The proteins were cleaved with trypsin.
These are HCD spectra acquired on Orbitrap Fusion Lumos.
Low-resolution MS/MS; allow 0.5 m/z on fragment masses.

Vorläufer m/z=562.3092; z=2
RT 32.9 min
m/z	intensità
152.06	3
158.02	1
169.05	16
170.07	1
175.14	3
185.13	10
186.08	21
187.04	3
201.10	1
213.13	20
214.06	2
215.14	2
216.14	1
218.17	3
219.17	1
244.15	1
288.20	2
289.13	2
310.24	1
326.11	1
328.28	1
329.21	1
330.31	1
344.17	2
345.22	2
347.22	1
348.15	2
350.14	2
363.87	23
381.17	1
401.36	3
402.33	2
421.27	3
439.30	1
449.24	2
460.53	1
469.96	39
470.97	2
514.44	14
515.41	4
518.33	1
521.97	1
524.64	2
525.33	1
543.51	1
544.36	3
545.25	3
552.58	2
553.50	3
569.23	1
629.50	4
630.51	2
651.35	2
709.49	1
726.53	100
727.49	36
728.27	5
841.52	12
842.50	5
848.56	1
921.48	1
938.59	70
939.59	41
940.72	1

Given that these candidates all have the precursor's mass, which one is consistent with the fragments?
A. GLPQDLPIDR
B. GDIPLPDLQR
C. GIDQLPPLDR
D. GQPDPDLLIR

Option D, GQPDPDLLIR. The b and y ion matches total 2 for A, 1 for B, 1 for C and 12 for D.

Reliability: 0.99
Fragment assignments: {"y6": 726.53, "y8": 938.59, "y8 isotope": 939.59, "y8^2+": 469.96, "y6 isotope": 727.49, "y6^2+": 363.87, "b2": 186.08, "b2-NH3": 169.05, "y4": 514.44, "y7": 841.52, "y7 isotope": 842.50, "y5": 629.50, "y4 isotope": 515.41, "y3": 401.36, "precursor-H2O^2+": 553.50, "y1": 175.14, "y7^2+": 421.27, "y5 isotope": 630.51}